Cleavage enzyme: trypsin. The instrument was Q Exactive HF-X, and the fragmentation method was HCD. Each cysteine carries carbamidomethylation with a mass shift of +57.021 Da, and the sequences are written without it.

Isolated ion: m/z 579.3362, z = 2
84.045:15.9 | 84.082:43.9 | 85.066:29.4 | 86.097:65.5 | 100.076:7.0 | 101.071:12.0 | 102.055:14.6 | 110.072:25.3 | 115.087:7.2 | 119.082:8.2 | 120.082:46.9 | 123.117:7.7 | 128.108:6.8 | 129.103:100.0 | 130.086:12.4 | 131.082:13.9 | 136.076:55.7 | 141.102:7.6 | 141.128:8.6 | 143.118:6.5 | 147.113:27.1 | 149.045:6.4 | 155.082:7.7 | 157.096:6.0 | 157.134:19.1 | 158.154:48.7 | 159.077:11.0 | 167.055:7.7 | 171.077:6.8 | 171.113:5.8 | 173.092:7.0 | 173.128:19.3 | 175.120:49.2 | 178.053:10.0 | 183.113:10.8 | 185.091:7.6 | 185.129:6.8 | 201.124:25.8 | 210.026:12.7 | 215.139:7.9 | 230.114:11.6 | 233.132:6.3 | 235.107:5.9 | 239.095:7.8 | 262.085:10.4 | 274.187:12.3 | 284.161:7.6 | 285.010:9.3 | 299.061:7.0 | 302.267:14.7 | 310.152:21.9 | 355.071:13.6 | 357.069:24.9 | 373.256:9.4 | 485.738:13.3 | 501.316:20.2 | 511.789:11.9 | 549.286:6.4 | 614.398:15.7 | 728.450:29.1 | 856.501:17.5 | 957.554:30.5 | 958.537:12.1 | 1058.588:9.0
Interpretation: VTTQNLQVVR (firm)
Modifications: none | Molecular formula: C49H88N16O16 | Matched intensity: 31% | Cleavages seen: 9 of 9 | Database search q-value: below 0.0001 | Observed mass: 1156.658 Da | Order not fixed by the main ion series: none
Annotation:
84.045:15.9 <Imm-Q-NH3> | 84.082:43.9 <n/a> | 85.066:29.4 <n/a> | 86.097:65.5 <Imm-L/I> | 100.076:7.0 <n/a> | 101.071:12.0 <Imm-Q> | 102.055:14.6 <n/a> | 110.072:25.3 <n/a> | 115.087:7.2 <n/a> | 119.082:8.2 <n/a> | 120.082:46.9 <n/a> | 123.117:7.7 <n/a> | 128.108:6.8 <n/a> | 129.103:100.0 <n/a> | 130.086:12.4 <n/a> | 131.082:13.9 <n/a> | 136.076:55.7 <n/a> | 141.102:7.6 <n/a> | 141.128:8.6 <n/a> | 143.118:6.5 <n/a> | 147.113:27.1 <n/a> | 149.045:6.4 <n/a> | 155.082:7.7 <n/a> | 157.096:6.0 <n/a> | 157.134:19.1 <n/a> | 158.154:48.7 <n/a> | 159.077:11.0 <n/a> | 167.055:7.7 <n/a> | 171.077:6.8 <n/a> | 171.113:5.8 <n/a> | 173.092:7.0 <n/a> | 173.128:19.3 <a2> | 175.120:49.2 <y1> | 178.053:10.0 <n/a> | 183.113:10.8 <b2-H2O> | 185.091:7.6 <n/a> | 185.129:6.8 <n/a> | 201.124:25.8 <b2> | 210.026:12.7 <n/a> | 215.139:7.9 <n/a> | 230.114:11.6 <n/a> | 233.132:6.3 <n/a> | 235.107:5.9 <n/a> | 239.095:7.8 <n/a> | 262.085:10.4 <n/a> | 274.187:12.3 <y2> | 284.161:7.6 <b3-H2O> | 285.010:9.3 <n/a> | 299.061:7.0 <n/a> | 302.267:14.7 <n/a> | 310.152:21.9 <n/a> | 355.071:13.6 <n/a> | 357.069:24.9 <n/a> | 373.256:9.4 <y3> | 485.738:13.3 <n/a> | 501.316:20.2 <y4> | 511.789:11.9 <n/a> | 549.286:6.4 <n/a> | 614.398:15.7 <y5> | 728.450:29.1 <y6> | 856.501:17.5 <y7> | 957.554:30.5 <y8> | 958.537:12.1 <n/a> | 1058.588:9.0 <y9>